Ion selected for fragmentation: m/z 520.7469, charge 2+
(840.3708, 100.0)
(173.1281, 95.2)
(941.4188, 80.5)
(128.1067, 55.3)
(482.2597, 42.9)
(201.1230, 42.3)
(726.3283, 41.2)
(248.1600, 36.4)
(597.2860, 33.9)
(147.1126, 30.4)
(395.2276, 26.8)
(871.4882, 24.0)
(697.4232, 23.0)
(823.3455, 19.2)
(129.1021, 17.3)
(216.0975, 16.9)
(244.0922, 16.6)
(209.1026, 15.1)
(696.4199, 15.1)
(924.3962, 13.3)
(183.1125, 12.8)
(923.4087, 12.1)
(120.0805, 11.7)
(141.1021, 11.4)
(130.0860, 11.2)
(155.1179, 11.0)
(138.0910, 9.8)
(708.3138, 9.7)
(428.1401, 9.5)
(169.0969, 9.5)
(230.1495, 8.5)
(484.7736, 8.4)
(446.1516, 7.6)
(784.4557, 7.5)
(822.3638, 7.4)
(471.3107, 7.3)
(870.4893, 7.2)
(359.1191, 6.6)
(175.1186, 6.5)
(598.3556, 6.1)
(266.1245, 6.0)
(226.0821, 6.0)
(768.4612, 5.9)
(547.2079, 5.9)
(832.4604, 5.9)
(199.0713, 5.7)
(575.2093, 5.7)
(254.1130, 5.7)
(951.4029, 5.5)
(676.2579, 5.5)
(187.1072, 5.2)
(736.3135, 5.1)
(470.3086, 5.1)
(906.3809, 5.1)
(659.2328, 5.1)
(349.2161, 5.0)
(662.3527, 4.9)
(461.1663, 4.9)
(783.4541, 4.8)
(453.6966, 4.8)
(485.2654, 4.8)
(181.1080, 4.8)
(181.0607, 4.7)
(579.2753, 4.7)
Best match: VTNEDSFTK
Estimated confidence: 0.99
Close rivals: none
Mods: none
Formula: C44H69N11O18
Monoisotopic mass: 1039.4822 Da
Bonds covered: 8 of 8
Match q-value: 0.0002
Stretches of unproven order: none
Explained peaks:
* 120.0805 = F immonium
* 129.1021 = y(1)-H2O
* 130.0860 = y(1)-NH3
* 147.1126 = y(1)
* 173.1281 = a(2)
* 183.1125 = b(2)-H2O
* 201.1230 = b(2)
* 216.0975 = int(TN)
* 226.0821 = int(NE-H2O)
* 230.1495 = y(2)-H2O
* 244.0922 = int(NE)
* 248.1600 = y(2)
* 359.1191 = int(NED)
* 395.2276 = y(3)
* 446.1516 = int(NEDS)
* 482.2597 = y(4)
* 579.2753 = y(5)-H2O
* 597.2860 = y(5)
* 708.3138 = y(6)-H2O
* 726.3283 = y(6)
* 822.3638 = y(7)-H2O
* 823.3455 = y(7)-NH3
* 840.3708 = y(7)
* 923.4087 = y(8)-H2O
* 924.3962 = y(8)-NH3
* 941.4188 = y(8)

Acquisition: Sample organism: Marchantia polymorpha. Proteins were digested with trypsin. Instrument: Orbitrap Exploris 480, HCD.